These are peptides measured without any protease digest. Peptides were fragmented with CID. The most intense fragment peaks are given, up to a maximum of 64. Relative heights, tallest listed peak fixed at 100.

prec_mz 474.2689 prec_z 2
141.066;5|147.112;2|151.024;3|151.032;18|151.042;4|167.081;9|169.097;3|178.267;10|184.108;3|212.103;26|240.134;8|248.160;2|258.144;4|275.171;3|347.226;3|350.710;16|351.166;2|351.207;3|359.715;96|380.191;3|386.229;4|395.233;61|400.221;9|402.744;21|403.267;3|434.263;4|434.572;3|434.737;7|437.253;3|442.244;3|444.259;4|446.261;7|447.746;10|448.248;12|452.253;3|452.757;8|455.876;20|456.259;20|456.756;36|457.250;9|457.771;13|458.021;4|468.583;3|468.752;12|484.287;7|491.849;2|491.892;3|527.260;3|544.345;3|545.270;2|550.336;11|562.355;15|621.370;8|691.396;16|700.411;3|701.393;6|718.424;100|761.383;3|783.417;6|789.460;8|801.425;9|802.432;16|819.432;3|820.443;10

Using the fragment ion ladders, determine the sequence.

In neutral form, the 2+ precursor at m/z 474.2689 has a mass of 946.523 Da.

The y ladder begins at 19.018 (water plus a proton) and is read from the C-terminus:
y1 147.112: +128.094 = K
y2 275.171: +128.059 = Q
y3 403.267: +128.096 = K
y4 550.336: +147.069 = F
y5 621.370: +71.034 = A
y6 718.424: +97.054 = P
y7 789.460: +71.036 = A
Gap from the last y ion to MH+: 158.07 = possibly A + S, or G + T (order not shown)

b series, read from the N-terminus, beginning at a proton (1.007):
b 545.270: +544.263 = a gap (residues unknown)
b 801.425: +256.155 = possibly K + Q (order not shown)
The gap from the last b ion to the whole peptide (MH+, less water) is 128.09, which corresponds to K

So far the sequence reads [158.07]APAFKQK, with masses in place of the unread parts.

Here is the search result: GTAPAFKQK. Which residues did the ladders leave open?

- GT: calculated 158.069, observed 158.07
The whole peptide comes to 946.524 Da, against 946.523 measured.

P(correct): 99%
Annotated peaks: 147.112 is y1 +K | 275.171 is y2 +Q | 403.267 is y3 +K | 550.336 is y4 +F | 621.370 is y5 +A | 718.424 is y6 +P | 359.715 is y6 2+ | 789.460 is y7 +A | 395.233 is y7 2+ | 545.270 is b6 | 801.425 is b8 +KQ | 258.144 is y2-NH3 | 701.393 is y6-NH3 | 141.066 is b2-H2O | 212.103 is b3-H2O | 380.191 is b5-H2O | 527.260 is b6-H2O | 783.417 is b8-H2O | 169.097 is int. AP | 240.134 is int. APA | 444.259 is int. PAFK